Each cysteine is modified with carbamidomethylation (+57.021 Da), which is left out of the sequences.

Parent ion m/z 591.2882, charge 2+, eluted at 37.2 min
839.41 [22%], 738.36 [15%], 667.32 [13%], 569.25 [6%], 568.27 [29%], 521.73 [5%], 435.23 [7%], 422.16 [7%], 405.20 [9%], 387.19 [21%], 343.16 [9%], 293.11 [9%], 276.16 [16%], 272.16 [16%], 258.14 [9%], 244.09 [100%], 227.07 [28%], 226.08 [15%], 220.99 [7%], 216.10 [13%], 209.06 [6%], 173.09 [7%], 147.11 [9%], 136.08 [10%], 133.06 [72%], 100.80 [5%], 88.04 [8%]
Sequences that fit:
1. DQVTAVYEEK (confidence 0.99)
Modifications: none
Elemental formula: C51H80N12O20
Mass error: +0.6 ppm
Share of listed intensity explained: 77%
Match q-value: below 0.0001
Source protein: Polyribonucleotide nucleotidyltransferase (pnp, Q04LT4)
Precursor neutral mass: 1180.562 Da
Stretches of unproven order: D1-Q2
Fragment annotation: a1 88.04, Y immonium 136.08, y1 147.11, a2 216.10, b2-H2O 226.08, b2-NH3 227.07, b2 244.09, y2-H2O 258.14, int VTA 272.16, y2 276.16, int YE 293.11, b3 343.16, y3-H2O 387.19, y3 405.20, int YEE 422.16, int TAVY 435.23, y4 568.27, y5 667.32, y6 738.36, y7 839.41

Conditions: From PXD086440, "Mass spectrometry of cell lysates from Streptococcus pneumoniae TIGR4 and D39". The study covers Streptococcus pneumoniae TIGR4 and Streptococcus pneumoniae D39. Recorded for this sample: strain: D39; genotype: wild type; material: cell lysate; extract: size-exclusion fractions 4-5, >10 kDa, SDS-PAGE band. Enzyme: trypsin. The experiment used Q Exactive HF as its mass spectrometer.